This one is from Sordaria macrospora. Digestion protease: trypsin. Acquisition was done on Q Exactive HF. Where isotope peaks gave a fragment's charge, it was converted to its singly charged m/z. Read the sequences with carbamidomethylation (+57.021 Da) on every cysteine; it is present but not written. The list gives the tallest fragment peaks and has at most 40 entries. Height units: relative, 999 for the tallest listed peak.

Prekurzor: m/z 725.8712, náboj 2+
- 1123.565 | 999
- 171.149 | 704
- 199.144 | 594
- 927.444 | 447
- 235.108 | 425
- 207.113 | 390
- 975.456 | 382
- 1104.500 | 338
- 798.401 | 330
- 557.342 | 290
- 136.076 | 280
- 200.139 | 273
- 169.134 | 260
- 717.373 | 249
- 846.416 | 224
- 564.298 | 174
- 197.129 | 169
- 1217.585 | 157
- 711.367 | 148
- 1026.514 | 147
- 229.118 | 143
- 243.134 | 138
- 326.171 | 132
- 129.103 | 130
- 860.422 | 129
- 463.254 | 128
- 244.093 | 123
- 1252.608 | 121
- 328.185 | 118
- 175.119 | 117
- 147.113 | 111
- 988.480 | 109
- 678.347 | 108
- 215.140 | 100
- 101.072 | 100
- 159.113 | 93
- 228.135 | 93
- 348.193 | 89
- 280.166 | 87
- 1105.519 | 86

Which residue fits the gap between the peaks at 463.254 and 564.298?
Subtraction gives 101.044, which matches the residue mass of threonine (T) (101.048).

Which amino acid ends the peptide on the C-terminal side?
Lysine, symbol K.

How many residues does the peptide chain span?
Number of residues: 13.

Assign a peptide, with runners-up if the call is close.
VVEPVESFTSQTK
Estimated confidence: firm, 99%
Other candidates: none found

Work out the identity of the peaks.
101.072 is Imm-Q; 129.103 is y1-H2O; 147.113 is y1; 169.134 is int PV-CO; 171.149 is a2; 197.129 is int PV; 199.144 is b2; 207.113 is int SF-CO; 229.118 is int VE; 235.108 is int SF; 326.171 is int VEP; 328.185 is b3; 463.254 is y4; 564.298 is y5; 711.367 is y6; 798.401 is y7; 927.444 is y8; 1026.514 is y9; 1123.565 is y10; 1252.608 is y11

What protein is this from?
Amidase domain-containing protein (SMACR_07005, A0A8S8ZT19), residues 366 to 378.

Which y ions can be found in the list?
y1, y4, y5, y6, y7, y8, y9, y10 and y11.

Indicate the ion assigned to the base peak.
The peak at m/z 1123.565 is y10: the last 10 residues (PVESFTSQTK), charge 1+.

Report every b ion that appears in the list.
b2 and b3.